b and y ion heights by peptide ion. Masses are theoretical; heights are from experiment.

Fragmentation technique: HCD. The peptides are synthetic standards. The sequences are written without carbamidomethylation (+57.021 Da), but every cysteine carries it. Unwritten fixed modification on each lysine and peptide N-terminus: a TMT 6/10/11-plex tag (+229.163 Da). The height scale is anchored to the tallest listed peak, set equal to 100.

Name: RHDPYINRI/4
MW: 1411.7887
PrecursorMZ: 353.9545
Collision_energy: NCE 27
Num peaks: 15
175.115 1 b2^3
213.457 8 b3^3
245.808 2 b4^3
262.169 5 b2^2
288.203 4 y2
319.682 100 b3^2
368.209 38 b4^2
386.271 2 b1
388.227 1 y6^2
402.246 64 y3
449.740 51 b5^2
506.282 1 b6^2
515.330 24 y4
638.357 2 b3
678.393 2 y5

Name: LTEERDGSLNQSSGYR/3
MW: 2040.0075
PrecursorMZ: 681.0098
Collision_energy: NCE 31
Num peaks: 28
175.119 15 y1
343.254 6 b1
429.748 10 b5^2
444.302 3 b2
482.236 3 y4
487.261 26 b6^2
515.772 2 b7^2
559.288 4 b8^2
569.268 9 y5
573.345 39 b3
615.830 5 b9^2
670.321 26 y12^2
672.852 11 b10^2
697.326 7 y6
702.387 11 b4
734.842 100 y13^2
736.881 12 b11^2
780.397 8 b12^2
799.364 3 y14^2
811.369 11 y7
823.913 9 b13^2
849.888 17 y15^2
852.424 21 b14^2
924.453 5 y8
933.955 25 b15^2
1011.485 2 y9
1068.507 13 y10
1183.534 4 y11

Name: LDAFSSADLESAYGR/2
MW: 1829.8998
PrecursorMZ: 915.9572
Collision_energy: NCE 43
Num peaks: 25
175.119 34 y1
232.140 12 y2
343.254 30 b1
395.204 11 y3
458.281 100 b2
466.241 11 y4
529.318 34 b3
553.273 41 y5
676.387 23 b4
682.315 6 y6
763.419 12 b5
795.400 52 y7
850.451 7 b6
910.427 3 y8
921.488 4 b7
981.464 3 y9
1036.515 35 b8
1068.496 3 y10
1149.599 4 b9
1155.528 6 y11
1278.641 2 b10
1302.596 3 y12
1373.633 11 y13
1488.660 4 y14
1656.795 2 b14

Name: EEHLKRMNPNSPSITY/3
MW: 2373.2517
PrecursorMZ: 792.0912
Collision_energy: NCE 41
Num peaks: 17
182.081 100 y1
283.129 75 y2
313.161 4 b3^2
359.213 41 b1
488.255 50 b2
548.332 15 b5^2
625.314 43 b3
691.903 11 b7^2
738.398 14 b4
748.924 48 b8^2
797.450 15 b9^2
818.938 4 y12^2
854.472 44 b10^2
875.480 18 y13^2
897.988 25 b11^2
946.514 12 b12^2
990.030 22 b13^2

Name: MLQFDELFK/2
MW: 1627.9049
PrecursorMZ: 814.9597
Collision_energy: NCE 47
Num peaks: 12
361.211 100 b1
376.276 32 y1
474.295 38 b2
523.344 19 y2
602.353 26 b3
636.428 8 y3
749.422 5 b4
765.471 5 y4
864.449 26 b5
880.498 2 y5
993.491 8 b6
1027.566 1 y6

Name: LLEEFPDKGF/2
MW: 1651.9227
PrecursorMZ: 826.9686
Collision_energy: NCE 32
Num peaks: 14
343.254 66 b1
456.338 41 b2
580.366 18 y3
585.381 52 b3
714.424 90 b4
715.918 6 b8^2
744.429 66 b9^2
792.445 18 y5
861.492 10 b5
939.514 100 y6
1068.556 36 y7
1073.572 11 b7
1197.599 35 y8
1310.683 55 y9

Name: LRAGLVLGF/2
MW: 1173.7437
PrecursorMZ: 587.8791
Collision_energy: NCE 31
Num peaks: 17
166.086 31 y1
223.108 43 y2
314.211 2 b4^2
336.192 12 y3
343.254 13 b1
370.753 12 b5^2
420.287 60 b6^2
476.829 100 b7^2
499.355 3 b2
505.340 78 b8^2
570.393 2 b3
627.414 2 b4
740.498 17 b5
832.504 5 y8
839.566 56 b6
952.651 29 b7
1009.672 14 b8

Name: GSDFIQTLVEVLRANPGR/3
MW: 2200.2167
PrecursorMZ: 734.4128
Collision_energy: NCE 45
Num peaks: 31
175.119 28 y1
232.140 1 y2
287.192 5 b1
329.193 19 y3
335.691 2 y6^2
374.224 5 b2
392.233 2 y7^2
441.767 7 y8^2
443.236 8 y4
489.251 100 b3
514.273 16 y5
612.365 1 y11^2
636.319 95 b4
662.888 1 y12^2
670.374 2 y6
726.918 1 y13^2
749.403 43 b5
783.458 3 y7
844.483 2 b13^2
856.994 7 y15^2
877.462 18 b6
882.527 2 y8
978.509 10 b7
1011.569 2 y9
1014.060 2 b17^2
1091.593 3 b8
1110.638 2 y10
1190.662 2 b9
1223.722 1 y11
1418.773 3 b11
1452.828 1 y13

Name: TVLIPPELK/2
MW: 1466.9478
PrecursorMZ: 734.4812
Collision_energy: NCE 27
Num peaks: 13
331.218 13 b1
376.276 8 y1
406.758 7 y5^2
430.286 19 b2
489.360 9 y2
543.370 40 b3
618.402 2 y3
656.454 100 b4
715.455 4 y4
812.508 70 y5
925.592 5 y6
1038.676 2 y7
1137.745 1 y8

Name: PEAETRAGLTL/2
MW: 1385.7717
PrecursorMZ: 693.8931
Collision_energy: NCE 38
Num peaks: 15
132.102 10 y1
233.150 65 y2
456.266 68 b2
457.251 39 b6^2
521.280 13 b8^2
527.303 39 b3
577.822 16 b9^2
628.346 45 b10^2
630.393 16 y6
656.345 100 b4
731.441 100 y7
757.393 19 b5
860.484 10 y8
931.521 48 y9
1060.563 13 y10

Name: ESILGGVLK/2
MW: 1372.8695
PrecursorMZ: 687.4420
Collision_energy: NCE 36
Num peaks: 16
359.213 55 b1
376.276 63 y1
446.245 61 b2
489.360 44 y2
559.329 77 b3
588.428 11 y3
645.450 27 y4
672.413 67 b4
702.471 100 y5
729.434 24 b5
786.456 35 b6
815.555 69 y6
885.524 45 b7
928.639 19 y7
998.608 30 b8
1015.671 45 y8